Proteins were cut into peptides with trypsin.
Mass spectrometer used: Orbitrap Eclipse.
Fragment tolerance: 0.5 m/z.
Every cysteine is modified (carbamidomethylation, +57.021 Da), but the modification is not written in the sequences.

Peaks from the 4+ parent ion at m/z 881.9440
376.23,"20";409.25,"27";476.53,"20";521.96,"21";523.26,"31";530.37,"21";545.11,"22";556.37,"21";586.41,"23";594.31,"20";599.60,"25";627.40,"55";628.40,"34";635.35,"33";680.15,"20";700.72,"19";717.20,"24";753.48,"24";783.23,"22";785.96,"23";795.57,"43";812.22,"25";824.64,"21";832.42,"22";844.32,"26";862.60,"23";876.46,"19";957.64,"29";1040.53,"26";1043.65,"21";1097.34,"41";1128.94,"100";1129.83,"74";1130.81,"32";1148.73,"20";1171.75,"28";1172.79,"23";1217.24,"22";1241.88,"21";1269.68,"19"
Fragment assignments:
mz,ion
1040.53,y9
1128.94,y20++
785.96,y21+++ +V
556.37,b5
627.40,b6 +A
795.57,b8 +PA
521.96,b10++ +CS
1269.68,b12 +QV
635.35,b12++
Candidates: {"RGQLTAPACSQVPLQDYQSALEASM[Oxidation]KPFISSK": "tentative, 60%"}